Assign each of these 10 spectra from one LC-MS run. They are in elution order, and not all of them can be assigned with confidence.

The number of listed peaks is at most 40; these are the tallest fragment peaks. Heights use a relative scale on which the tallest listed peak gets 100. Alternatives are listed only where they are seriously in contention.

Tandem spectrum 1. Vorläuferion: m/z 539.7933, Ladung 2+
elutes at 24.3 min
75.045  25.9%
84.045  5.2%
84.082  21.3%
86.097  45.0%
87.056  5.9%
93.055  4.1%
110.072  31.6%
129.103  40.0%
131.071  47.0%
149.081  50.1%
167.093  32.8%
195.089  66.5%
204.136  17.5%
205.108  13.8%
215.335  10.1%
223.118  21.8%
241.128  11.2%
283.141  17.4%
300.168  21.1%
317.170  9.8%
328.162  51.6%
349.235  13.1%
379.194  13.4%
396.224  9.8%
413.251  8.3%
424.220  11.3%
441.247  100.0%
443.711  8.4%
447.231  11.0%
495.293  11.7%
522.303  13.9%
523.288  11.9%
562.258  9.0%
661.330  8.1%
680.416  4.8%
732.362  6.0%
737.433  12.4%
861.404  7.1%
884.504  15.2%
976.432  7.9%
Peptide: GHFGPVHSIK 0.90
Marked peaks:
* 84.08 = Imm-K-NH3
* 86.10 = Imm-L/I
* 110.07 = Imm-H
* 129.10 = y1-H2O
* 167.09 = a2
* 195.09 = b2
* 680.42 = y6
* 732.36 = b7
* 737.43 = y7
* 884.50 = y8

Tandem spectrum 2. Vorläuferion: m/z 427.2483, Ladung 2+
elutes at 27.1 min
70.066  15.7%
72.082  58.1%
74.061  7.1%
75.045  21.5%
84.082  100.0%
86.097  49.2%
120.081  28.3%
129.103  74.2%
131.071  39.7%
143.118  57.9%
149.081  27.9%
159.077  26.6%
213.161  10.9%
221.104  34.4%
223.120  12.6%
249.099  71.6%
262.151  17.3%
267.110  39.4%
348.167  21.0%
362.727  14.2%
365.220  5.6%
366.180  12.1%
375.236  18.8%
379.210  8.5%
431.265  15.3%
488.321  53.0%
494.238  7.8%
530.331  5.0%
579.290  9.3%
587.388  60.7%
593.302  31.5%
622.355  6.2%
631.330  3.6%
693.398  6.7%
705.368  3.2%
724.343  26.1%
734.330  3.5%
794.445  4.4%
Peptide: EHVLLSR 0.99
Marked peaks:
* 72.08 = Imm-V
* 86.10 = Imm-L/I
* 213.16 = internal VL
* 249.10 = b2-H2O
* 262.15 = y2
* 267.11 = b2
* 348.17 = b3-H2O
* 362.73 = y6++
* 366.18 = b3
* 375.24 = y3
* 488.32 = y4
* 587.39 = y5

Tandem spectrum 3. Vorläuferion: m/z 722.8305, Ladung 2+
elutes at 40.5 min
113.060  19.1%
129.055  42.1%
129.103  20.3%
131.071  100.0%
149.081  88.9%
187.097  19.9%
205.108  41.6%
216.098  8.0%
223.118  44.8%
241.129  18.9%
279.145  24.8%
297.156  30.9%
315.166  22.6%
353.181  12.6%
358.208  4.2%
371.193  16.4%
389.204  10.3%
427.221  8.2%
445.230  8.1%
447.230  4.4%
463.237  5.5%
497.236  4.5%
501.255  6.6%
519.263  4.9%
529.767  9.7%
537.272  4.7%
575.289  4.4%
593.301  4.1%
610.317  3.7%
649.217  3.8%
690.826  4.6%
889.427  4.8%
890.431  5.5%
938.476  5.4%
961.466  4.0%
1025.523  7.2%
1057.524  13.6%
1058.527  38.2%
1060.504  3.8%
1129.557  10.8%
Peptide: [Acetyl]-M[Oxidation]ETSMYNNLRK 0.55
Marked peaks:
* 129.10 = y1-H2O
* 938.48 = y7
* 1025.52 = y8

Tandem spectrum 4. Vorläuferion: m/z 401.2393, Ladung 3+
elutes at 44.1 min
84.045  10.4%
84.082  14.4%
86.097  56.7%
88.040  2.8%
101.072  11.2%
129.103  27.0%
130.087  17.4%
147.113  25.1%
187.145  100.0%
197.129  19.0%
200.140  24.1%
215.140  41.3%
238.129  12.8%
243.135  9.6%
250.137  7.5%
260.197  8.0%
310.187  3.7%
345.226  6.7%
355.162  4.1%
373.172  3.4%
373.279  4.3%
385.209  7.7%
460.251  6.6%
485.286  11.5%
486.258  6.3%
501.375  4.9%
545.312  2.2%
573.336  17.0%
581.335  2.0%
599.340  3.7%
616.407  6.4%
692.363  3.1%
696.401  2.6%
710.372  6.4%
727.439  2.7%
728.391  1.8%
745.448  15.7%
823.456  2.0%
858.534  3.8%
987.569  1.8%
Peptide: TIEIEDKIIK 0.99
Marked peaks:
* 84.05 = Imm-E-H2O
* 84.08 = Imm-K-NH3
* 86.10 = Imm-L/I
* 88.04 = Imm-D
* 129.10 = y1-H2O
* 130.09 = y1-NH3
* 147.11 = y1
* 187.15 = y3++
* 197.13 = b2-H2O
* 215.14 = b2
* 243.14 = internal IE
* 260.20 = y2
* 355.16 = internal EDK-H2O
* 373.17 = internal EDK
* 373.28 = y3
* 485.29 = y8-H2O++
* 486.26 = internal IEDK
* 501.38 = y4
* 616.41 = y5
* 727.44 = y6-H2O
* 745.45 = y6
* 858.53 = y7
* 987.57 = y8

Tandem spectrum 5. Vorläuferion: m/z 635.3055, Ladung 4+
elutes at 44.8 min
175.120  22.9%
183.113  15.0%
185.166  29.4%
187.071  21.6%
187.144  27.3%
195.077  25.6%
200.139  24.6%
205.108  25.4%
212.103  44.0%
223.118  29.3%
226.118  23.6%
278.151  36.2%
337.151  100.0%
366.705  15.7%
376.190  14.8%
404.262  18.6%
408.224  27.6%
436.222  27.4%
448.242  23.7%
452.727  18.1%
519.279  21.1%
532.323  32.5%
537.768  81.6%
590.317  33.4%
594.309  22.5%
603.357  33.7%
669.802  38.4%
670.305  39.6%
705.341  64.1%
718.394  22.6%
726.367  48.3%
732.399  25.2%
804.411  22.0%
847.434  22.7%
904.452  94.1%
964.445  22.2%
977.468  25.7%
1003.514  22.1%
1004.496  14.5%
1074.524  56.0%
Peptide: NPGIMVGM[Oxidation]EEKDAFVGDEAQTKR 0.45; alternatively NPGIM[Oxidation]VGMEEKDAFVGDEAQTKR 0.45
Localization is not certain.
Marked peaks (top candidate):
* 175.12 = y1
* 195.08 = b2-NH3
* 212.10 = b2
* 366.71 = y6++
* 404.26 = y3
* 452.73 = y8++
* 532.32 = y4
* 594.31 = b6-H2O
* 603.36 = y5
* 732.40 = y6
* 847.43 = y7
* 904.45 = y8
* 1003.51 = y9

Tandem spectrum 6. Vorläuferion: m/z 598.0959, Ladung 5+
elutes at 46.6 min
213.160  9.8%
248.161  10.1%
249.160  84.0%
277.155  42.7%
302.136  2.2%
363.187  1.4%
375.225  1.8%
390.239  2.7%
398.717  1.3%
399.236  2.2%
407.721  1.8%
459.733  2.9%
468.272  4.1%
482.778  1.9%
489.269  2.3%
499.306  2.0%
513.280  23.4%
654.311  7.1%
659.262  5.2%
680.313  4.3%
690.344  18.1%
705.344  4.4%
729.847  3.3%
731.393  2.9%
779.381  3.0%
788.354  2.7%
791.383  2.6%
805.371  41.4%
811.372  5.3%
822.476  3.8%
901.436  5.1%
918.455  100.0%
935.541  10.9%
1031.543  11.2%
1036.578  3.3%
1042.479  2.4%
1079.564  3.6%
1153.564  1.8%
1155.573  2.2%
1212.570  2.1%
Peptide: VIMSAPPKDDTPIYVM[Oxidation]GINHHQYDTK 0.90
Marked peaks:
* 213.16 = b2
* 248.16 = y2
* 363.19 = y3
* 654.31 = y5
* 680.31 = y11++
* 729.85 = y12++
* 779.38 = y13-CH4SO++
* 791.38 = y6
* 811.37 = y13++
* 1042.48 = y8
* 1155.57 = b11
* 1212.57 = y10

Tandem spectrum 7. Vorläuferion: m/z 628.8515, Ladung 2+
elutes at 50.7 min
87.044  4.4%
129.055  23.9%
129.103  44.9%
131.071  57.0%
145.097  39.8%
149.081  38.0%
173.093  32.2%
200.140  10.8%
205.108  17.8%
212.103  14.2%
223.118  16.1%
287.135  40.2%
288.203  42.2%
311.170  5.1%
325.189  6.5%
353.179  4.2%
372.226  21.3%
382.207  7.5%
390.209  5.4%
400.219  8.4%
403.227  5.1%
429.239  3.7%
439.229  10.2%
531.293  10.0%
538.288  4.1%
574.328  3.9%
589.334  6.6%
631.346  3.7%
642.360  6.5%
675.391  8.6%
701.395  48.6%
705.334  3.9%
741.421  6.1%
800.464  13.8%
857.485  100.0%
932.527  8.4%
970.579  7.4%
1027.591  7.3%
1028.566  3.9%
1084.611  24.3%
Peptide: TAGGIGVAVQDIR 0.99
Marked peaks:
* 145.10 = a2
* 173.09 = b2
* 212.10 = b3-H2O
* 287.14 = b4
* 288.20 = y2
* 372.23 = a5
* 382.21 = b5-H2O
* 400.22 = b5
* 403.23 = y3
* 439.23 = b6-H2O
* 531.29 = y4
* 701.40 = y6
* 800.46 = y7
* 857.49 = y8
* 970.58 = y9
* 1027.59 = y10
* 1084.61 = y11

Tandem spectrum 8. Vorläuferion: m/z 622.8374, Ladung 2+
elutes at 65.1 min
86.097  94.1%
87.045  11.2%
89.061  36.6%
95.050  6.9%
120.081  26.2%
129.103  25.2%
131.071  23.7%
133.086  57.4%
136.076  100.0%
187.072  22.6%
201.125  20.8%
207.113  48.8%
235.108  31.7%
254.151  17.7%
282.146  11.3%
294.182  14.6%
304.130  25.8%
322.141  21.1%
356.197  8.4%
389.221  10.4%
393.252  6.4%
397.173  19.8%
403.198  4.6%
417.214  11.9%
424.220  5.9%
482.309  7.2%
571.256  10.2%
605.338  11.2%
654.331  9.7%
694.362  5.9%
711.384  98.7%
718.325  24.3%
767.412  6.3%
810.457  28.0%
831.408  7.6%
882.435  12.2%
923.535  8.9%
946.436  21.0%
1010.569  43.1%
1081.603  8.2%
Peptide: YASIVPLYYR 0.99
Marked peaks:
* 86.10 = Imm-L/I
* 136.08 = Imm-Y
* 201.13 = internal SI
* 207.11 = a2
* 235.11 = b2
* 304.13 = b3-H2O
* 322.14 = b3
* 356.20 = y5++
* 417.21 = b4-H2O
* 694.36 = y5-NH3
* 711.38 = y5
* 810.46 = y6
* 923.54 = y7
* 1010.57 = y8
* 1081.60 = y9

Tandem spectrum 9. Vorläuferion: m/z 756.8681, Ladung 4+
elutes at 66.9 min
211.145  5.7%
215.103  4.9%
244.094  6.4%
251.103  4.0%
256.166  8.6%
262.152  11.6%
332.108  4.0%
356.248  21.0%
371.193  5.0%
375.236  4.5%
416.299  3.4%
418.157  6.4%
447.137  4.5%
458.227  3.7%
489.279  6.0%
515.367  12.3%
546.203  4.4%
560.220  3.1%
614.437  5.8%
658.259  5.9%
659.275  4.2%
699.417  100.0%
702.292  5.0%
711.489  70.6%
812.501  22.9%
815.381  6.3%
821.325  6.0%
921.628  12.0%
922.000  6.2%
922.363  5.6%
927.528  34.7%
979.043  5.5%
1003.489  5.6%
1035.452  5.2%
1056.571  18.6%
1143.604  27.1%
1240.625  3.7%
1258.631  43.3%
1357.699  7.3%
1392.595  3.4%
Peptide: SSQDYMNNELTYGAHNYDPIPVVLKR 0.90
Marked peaks:
* 356.25 = y6++
* 416.30 = y3
* 418.16 = b4
* 458.23 = internal NELT
* 515.37 = y4
* 614.44 = y5
* 711.49 = y6
* 921.63 = y8
* 922.00 = y16++

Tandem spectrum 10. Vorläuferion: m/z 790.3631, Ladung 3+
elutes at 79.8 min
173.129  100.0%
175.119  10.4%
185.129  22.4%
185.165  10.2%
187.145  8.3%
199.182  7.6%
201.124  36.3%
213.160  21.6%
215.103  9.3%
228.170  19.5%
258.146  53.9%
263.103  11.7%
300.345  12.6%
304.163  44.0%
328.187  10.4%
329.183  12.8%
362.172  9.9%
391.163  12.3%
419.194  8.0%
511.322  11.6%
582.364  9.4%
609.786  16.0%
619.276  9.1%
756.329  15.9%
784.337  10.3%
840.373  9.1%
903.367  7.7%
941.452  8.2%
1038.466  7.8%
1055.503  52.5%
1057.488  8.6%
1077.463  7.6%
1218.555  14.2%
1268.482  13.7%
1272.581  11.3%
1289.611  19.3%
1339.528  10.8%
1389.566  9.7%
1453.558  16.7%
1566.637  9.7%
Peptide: SLGAFDVLLNASDYM[Oxidation]HAEDER 0.99
Marked peaks:
* 173.13 = a2
* 175.12 = y1
* 185.17 = internal VL-CO
* 201.12 = b2
* 213.16 = internal VL
* 215.10 = internal DV
* 258.15 = b3
* 263.10 = internal FD
* 304.16 = y2
* 328.19 = internal DVL
* 329.18 = b4
* 362.17 = internal FDV
* 391.16 = internal GAFD
* 419.19 = y3
* 619.28 = y5
* 756.33 = y6
* 840.37 = y14++
* 903.37 = y7
* 1268.48 = y10
* 1339.53 = y11
* 1389.57 = y12-CH4SO
* 1453.56 = y12

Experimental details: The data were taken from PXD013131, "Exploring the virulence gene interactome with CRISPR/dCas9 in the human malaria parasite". The analysed material came from Plasmodium falciparum 3D7. Experimental condition: strain: 3D7. The proteins had been digested by trypsin. How were the spectra acquired? On Q Exactive HF-X, using HCD.